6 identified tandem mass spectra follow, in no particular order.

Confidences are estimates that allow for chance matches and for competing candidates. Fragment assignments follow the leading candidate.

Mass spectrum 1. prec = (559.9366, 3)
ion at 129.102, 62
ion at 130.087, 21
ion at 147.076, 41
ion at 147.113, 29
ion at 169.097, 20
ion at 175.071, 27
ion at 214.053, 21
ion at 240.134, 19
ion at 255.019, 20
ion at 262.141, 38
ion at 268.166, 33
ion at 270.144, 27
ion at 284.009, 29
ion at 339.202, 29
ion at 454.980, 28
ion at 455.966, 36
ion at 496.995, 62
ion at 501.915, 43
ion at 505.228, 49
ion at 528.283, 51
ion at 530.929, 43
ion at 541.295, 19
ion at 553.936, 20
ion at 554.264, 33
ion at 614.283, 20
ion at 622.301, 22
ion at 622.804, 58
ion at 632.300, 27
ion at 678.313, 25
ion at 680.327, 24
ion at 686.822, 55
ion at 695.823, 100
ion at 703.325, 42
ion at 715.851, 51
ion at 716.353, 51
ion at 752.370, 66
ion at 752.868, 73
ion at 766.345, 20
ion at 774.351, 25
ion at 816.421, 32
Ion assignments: y1-H2O+ 129.102, y1-NH3+ 130.087, a2+ 147.076, y1+ 147.113, b2+ 175.071, y2+ 262.141, b3-H2O+ 270.144, y13+++ 501.915, y5+ 505.228, y14+++ 530.929, precursor-H2O+++ 553.936, precursor-NH3+++ 554.264, y11-H2O++ 622.301, y12-H2O++ 686.822, y12++ 695.823, y13++ 752.370, y13++ isotope 752.868, b14++ 766.345
Proposed peptide: SSIEQKEENKGGEDK (confidence 90%)

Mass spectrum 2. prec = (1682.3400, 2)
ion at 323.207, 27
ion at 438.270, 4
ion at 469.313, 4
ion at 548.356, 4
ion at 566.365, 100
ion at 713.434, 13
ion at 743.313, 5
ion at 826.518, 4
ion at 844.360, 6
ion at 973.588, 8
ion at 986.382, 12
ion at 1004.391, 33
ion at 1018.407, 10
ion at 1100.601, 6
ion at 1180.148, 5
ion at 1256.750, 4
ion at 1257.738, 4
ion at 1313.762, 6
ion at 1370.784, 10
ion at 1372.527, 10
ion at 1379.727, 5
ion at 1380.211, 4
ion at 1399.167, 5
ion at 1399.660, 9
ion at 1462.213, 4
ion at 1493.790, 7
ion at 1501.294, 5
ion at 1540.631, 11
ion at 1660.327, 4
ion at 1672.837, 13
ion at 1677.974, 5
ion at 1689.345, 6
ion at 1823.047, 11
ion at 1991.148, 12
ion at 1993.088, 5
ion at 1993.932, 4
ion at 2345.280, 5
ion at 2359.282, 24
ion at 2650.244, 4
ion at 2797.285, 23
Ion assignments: int(PPK) 323.207, y4+ 469.313, y5+ 566.365, y6+ 713.434, y7+ 826.518, y8+ 973.588, y21++ 1100.601, y11+ 1256.750, y12+ 1313.762, b24++ 1399.660, y16+ 1677.974
Proposed peptide: [Acetyl]-ERKC[Carbamidomethyl]C[Carbamidomethyl]VEC[Carbamidomethyl]PPC[Carbamidomethyl]PAPPVAGPSVFLFPPKPK (confidence 90%)

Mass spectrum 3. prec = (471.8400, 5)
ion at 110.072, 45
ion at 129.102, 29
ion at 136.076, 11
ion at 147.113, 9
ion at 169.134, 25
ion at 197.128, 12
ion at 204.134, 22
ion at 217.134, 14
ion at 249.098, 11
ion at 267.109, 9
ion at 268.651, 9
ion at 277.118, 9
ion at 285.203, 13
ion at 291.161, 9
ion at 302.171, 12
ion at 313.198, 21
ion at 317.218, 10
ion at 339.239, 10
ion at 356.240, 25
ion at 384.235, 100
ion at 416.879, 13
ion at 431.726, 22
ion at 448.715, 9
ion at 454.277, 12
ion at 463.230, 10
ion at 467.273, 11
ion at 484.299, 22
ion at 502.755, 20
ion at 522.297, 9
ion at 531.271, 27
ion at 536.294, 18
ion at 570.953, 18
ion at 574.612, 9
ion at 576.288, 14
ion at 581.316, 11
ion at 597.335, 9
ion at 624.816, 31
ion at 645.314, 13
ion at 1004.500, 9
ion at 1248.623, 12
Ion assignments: imm. H 110.072, y1-H2O+ 129.102, y1+ 147.113, int(PV-CO) 169.134, int(PV) 197.128, y2+ 204.134, int(EH-H2O) 249.098, int(EH) 267.109, a3+ 285.203, b3+ 313.198, y3+ 317.218, a4+ 356.240, b4+ 384.235, y12+++ 416.879, y4+ 454.277, int(PVEH) 463.230, b5-CH4SO+ 467.273, y10++ 502.755, b5+ 531.271, y16+++ 570.953, y11++ 576.288, b6-CH4SO+ 581.316, y12++ 624.816, b6+ 645.314, y10+ 1004.500, y12+ 1248.623
Proposed peptide: RGVAM[Oxidation]NPVEHPFGGGNHQHIGK (confidence 99%)

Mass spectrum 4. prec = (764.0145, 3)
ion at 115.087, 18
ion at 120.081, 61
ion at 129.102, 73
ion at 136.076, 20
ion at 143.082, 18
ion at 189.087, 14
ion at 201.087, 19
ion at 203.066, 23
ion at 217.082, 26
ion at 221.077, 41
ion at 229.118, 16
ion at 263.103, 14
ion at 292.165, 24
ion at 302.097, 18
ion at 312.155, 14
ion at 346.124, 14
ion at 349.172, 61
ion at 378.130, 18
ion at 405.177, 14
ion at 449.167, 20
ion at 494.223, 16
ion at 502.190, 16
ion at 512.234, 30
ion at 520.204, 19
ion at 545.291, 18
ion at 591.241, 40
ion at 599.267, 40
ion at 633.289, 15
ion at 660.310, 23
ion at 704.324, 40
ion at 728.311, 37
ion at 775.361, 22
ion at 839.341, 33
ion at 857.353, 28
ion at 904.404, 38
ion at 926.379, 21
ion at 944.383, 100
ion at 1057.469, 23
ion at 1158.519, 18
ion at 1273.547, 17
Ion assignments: a2+ 115.087, imm. F 120.081, imm. Y 136.076, b2+ 143.082, int(DT-CO) 189.087, int(AE) 201.087, y2-H2O+ 203.066, int(DT) 217.082, y2+ 221.077, int(LD) 229.118, int(FD) 263.103, int(YK) 292.165, int(DDA) 302.097, int(SEE) 346.124, y3+ 349.172, int(FDD) 378.130, b4+ 405.177, int(AFDD) 449.167, y4-H2O+ 494.223, b5-H2O+ 502.190, y4+ 512.234, b5+ 520.204, b6+ 591.241, y5+ 599.267, b7+ 704.324, y6+ 728.311, b8+ 775.361, y7-H2O+ 839.341, y7+ 857.353, b9+ 904.404, y8-H2O+ 926.379, y8+ 944.383, y9+ 1057.469, y10+ 1158.519, y11+ 1273.547
Proposed peptide: AAFDDAIAELDTLSEESYKDS (confidence 99%)

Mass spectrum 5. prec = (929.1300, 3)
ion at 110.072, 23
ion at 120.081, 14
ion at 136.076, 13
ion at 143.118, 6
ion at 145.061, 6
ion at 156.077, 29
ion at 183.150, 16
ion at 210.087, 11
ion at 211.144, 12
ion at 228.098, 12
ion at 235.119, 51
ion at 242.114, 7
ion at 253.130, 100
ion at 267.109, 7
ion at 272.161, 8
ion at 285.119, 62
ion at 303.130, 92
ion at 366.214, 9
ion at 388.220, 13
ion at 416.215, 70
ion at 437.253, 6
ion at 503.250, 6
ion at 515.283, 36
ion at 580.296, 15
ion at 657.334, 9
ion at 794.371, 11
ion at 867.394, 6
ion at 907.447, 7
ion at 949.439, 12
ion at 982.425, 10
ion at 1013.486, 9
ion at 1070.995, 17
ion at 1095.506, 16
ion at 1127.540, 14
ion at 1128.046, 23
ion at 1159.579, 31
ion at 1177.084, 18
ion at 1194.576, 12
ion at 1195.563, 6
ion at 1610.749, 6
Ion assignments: imm. H 110.072, imm. Y 136.076, b1+ 145.061, y1+ 156.077, int(PI-CO) 183.150, int(PI) 211.144, b2-H2O+ 228.098, y2-H2O+ 235.119, y2+ 253.130, int(TGI) 272.161, b3-H2O+ 285.119, b3+ 303.130, y3+ 366.214, a4+ 388.220, b4+ 416.215, y4+ 437.253, int(PIYE) 503.250, b5+ 515.283, y10++ 580.296, y6+ 657.334, y8+ 949.439, y10+ 1159.579
Proposed peptide: [Carbamyl]-TTGIVMDSGDGVTHIVPIYEGYALPH (confidence 90%)

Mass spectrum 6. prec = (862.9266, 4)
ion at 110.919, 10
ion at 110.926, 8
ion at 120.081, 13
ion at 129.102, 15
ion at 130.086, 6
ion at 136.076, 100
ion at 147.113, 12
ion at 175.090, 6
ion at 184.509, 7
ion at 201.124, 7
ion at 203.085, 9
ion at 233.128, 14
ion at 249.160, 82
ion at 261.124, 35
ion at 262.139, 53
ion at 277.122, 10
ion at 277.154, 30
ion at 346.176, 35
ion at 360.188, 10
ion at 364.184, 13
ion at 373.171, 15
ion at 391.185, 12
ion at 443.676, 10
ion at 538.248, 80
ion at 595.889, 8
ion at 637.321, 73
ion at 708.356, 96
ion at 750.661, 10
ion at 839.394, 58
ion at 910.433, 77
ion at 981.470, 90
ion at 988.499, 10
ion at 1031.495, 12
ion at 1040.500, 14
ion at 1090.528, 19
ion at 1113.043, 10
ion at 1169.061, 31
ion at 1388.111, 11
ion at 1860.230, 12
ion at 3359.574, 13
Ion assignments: imm. F 120.081, y1-H2O+ 129.102, y1-NH3+ 130.086, imm. Y 136.076, y1+ 147.113, int(AM-CO) 175.090, int(SI) 201.124, int(AM) 203.085, int(YP-CO) 233.128, a2+ 249.160, int(YP) 261.124, y2+ 262.139, b2+ 277.154, b3-H2O+ 346.176, int(PYV) 360.188, b3+ 364.184, y3-H2O+ 373.171, y3+ 391.185, y4+ 538.248, y5+ 637.321, y6+ 708.356, y7+ 839.394, y8+ 910.433, y9+ 981.470, b22-H2O++ 1169.061
Proposed peptide: LYSIYPHGSTDKLPYVTMGSGSLAAMAVFEDK (confidence 90%)

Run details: organism=Homo sapiens. Fragmentation method: HCD.